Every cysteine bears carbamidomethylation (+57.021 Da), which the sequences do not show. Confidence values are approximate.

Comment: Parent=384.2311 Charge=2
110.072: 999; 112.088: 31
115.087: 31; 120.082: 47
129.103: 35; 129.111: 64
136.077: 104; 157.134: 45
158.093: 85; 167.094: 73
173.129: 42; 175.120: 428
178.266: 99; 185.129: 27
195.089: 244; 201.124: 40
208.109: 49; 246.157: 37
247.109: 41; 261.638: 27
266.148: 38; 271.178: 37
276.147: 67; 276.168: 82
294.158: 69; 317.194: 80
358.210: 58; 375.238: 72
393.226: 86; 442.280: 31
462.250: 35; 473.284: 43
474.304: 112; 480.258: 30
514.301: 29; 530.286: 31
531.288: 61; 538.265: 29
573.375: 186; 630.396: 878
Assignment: HGVVSLR
Match confidence: high, 99%
Formula: C33H58N12O9; Explained intensity: 78%; Bond coverage: 6 of 6; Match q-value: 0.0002; Residues whose order the peaks leave open: none
Peak labels:
110.07 → immonium H
112.09 → immonium R-NH3
158.09 → y1-NH3+
167.09 → a2+
173.13 → internal SL-CO
175.12 → y1+
195.09 → b2+
201.12 → internal SL
271.18 → y2-NH3+
276.15 → b3-H2O+
294.16 → b3+
358.21 → y3-NH3+
375.24 → y3+
393.23 → b4+
462.25 → b5-H2O+
474.30 → y4+
480.26 → b5+
573.38 → y5+
630.40 → y6+

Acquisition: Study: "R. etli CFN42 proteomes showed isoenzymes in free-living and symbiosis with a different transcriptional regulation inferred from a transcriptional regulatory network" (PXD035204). The biological source of the sample is Rhizobium etli CFN 42. Sample conditions: strain: CFN42; material: bacteroids from root nodules; setting: symbiosis with Phaseolus vulgaris; time: 18 days post-inoculation. The proteins were cleaved with trypsin. The instrument in this experiment was LTQ; ions were fragmented by HCD.